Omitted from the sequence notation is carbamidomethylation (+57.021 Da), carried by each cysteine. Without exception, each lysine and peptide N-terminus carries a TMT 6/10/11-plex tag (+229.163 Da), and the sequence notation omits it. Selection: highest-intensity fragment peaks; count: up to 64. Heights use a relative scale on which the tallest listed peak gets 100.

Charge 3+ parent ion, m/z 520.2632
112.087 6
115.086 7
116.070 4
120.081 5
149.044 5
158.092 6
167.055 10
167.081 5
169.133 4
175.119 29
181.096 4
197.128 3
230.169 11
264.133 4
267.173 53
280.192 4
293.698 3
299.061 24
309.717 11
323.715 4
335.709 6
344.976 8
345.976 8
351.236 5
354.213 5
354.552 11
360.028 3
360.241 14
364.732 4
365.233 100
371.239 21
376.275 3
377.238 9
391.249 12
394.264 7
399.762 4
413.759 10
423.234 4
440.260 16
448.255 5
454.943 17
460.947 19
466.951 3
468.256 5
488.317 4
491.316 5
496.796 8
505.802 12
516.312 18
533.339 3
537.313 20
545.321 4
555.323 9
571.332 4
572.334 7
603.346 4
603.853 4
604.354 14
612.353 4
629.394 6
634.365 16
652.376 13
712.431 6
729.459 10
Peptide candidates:
- FRLT[Phospho]PPS[Phospho]PVR [very strong, 99%]
Modifications: phosphorylation on T4 and phosphorylation on S7 | Molecular formula: C62[13C]4H110N17[15N]O21P2 | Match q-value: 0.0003 | Source protein: Protein phosphatase 1 regulatory subunit 35 (PPP1R35, Q8TAP8) | Protein positions: 81-90 | Taxon: Homo sapiens | Observed mass: 1557.768 Da
Fragment ions:
m/z 365.233: b4-H3PO4^2
m/z 267.173: b2^2
m/z 175.119: y1
m/z 371.239: y3
m/z 537.313: y5-H3PO4
m/z 516.312: b2-NH3
m/z 440.260: y4-H3PO4
m/z 634.365: y6-H3PO4
m/z 230.169: tag ion
m/z 729.459: b4-H3PO4
m/z 413.759: b5-H3PO4^2
m/z 377.238: b1
m/z 158.092: y1-NH3
m/z 112.087: R-NH3 immonium
m/z 629.394: b3-NH3
m/z 120.081: F immonium
m/z 354.213: y3-NH3
m/z 323.715: b3^2
m/z 169.133: internal-PV-CO
m/z 197.128: internal-PV
m/z 533.339: b2

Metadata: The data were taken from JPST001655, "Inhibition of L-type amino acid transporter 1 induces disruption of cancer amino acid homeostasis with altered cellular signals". The sample was obtained from Homo sapiens. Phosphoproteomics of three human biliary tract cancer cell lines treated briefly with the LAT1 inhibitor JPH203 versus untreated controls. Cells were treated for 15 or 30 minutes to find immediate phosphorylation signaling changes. The sample: material: biliary tract cancer cells; strain: KKU-213; time: 30 min; extract: Fe(III)-IMAC phosphopeptide enrichment. The protease here was trypsin. Acquisition instrument: Q Exactive.